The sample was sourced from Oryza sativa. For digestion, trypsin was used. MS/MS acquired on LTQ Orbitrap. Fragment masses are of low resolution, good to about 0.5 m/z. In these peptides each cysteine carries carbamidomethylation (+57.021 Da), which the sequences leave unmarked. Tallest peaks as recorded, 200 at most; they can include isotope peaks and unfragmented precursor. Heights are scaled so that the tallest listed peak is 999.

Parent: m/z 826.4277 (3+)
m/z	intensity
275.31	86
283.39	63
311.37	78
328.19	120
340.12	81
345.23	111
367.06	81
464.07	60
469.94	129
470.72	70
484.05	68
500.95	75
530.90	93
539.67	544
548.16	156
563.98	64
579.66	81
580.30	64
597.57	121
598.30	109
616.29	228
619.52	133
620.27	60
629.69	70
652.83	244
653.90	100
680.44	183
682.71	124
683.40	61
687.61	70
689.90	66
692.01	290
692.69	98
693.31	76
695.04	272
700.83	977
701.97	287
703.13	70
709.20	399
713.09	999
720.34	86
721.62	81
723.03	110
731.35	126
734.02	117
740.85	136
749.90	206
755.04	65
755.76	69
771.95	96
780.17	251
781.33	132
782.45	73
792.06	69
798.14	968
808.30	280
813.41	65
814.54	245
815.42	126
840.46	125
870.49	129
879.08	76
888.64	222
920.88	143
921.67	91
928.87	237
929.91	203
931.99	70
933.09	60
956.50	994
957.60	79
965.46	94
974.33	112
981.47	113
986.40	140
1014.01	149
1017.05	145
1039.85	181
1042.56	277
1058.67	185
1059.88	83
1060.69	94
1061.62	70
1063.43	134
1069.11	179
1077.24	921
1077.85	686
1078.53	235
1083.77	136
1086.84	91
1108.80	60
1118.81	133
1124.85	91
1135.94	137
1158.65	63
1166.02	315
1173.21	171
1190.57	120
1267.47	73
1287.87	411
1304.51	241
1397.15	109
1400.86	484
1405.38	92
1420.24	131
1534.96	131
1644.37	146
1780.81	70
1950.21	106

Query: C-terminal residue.
Lysine (K).

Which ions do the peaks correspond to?
275.31 y3 +GAK
548.16 y6 +DAS
619.52 y7 +A
720.34 y8 +T
1077.24 y11 +PFI
539.67 y11++
1190.57 y12 +L
1304.51 y13 +N
652.83 y13++
709.20 y14++ +I
888.64 y17++ +QTE
974.33 y19++ +TA
1287.87 b12
1400.86 b13 +L
700.83 b13++
1058.67 b20++
1166.02 b23++ +SGA
345.23 y4-NH3
813.41 b8-NH3
1042.56 b10-H2O
692.01 b13-H2O++
870.49 b16-H2O++
956.50 b18-H2O++
1014.01 b19-H2O++
328.19 a3
965.46 b18++ or y19-H2O++

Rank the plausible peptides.
IELSSTAQTEINLPFITADASGAK (almost certain, 99%)